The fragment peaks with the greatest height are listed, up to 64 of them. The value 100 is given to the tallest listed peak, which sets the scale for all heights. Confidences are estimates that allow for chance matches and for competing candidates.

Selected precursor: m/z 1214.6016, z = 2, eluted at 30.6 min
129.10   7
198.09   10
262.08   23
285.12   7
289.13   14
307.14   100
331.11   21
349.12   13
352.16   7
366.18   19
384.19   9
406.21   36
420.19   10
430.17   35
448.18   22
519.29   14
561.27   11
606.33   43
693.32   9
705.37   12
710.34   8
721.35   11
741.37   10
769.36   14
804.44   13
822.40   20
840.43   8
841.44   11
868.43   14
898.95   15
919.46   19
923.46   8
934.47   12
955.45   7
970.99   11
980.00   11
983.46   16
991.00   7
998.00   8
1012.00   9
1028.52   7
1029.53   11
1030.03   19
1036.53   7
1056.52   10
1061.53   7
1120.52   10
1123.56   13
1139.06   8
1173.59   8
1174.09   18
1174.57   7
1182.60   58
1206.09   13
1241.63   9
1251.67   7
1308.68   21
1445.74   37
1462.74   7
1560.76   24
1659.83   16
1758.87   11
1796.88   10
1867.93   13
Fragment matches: 307.14 = y2, 406.21 = y3, 519.29 = y4, 606.33 = y5, 721.35 = y6, 822.40 = y7, 1036.53 = y9, 1123.56 = y10, 1251.67 = y11, 1308.68 = y12, 1445.74 = y13, 1560.76 = y14, 1659.83 = y15, 1796.88 = y16, 898.95 = y16 2+, 1867.93 = y17, 934.47 = y17 2+, 991.00 = y18 2+, 262.08 = b2, 349.12 = b3, 448.18 = b4, 561.27 = b5, 769.36 = b7, 868.43 = b8, 983.46 = b9, 1120.52 = b10, 955.45 = b18 2+, 1012.00 = b19 2+, 1061.53 = b20 2+, 129.10 = y1-H2O, 289.13 = y2-H2O, 198.09 = b2-CH4SO, 285.12 = b3-CH4SO, 331.11 = b3-H2O, 384.19 = b4-CH4SO, 430.17 = b4-H2O, 705.37 = b7-CH4SO, 804.44 = b8-CH4SO, 919.46 = b9-CH4SO, 1056.52 = b10-CH4SO, 1241.63 = b12-CH4SO, 1758.87 = b17-CH4SO, 420.19 = a4, 741.37 = a7, 840.43 = a8, 1182.60 = precursor-CH4SO 2+, 1206.09 = precursor-NH3 2+, 352.16 = internal HVD
Interpretation: NM(ox)SVIAHVDHGKSTLTDSLVC(cam)K
Certainty: 0.99
Modified residues: oxidation on M2 and carbamidomethylation on C21 | Elemental formula: C101H170N30O35S2 | Precursor error: +0.0 ppm | Intensity explained: 83% | Bond coverage: 18 of 21 | Source protein: Elongation factor 2 (EEF2, P13639) | Residues: 21-42 | Precursor neutral mass: 2427.189 Da | Order taken from the database: N1-M2, T14-L15, C21-K22

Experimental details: Biological source: Homo sapiens. Recorded for this sample: clinical group: histologically normal; time: fetal; material: testis; extract: basic reversed-phase peptide fractionation; method: basic reversed-phase fractionation, LTQ Orbitrap Elite; fraction: 29. Cleaved with trypsin. Peptide fragmentation: HCD.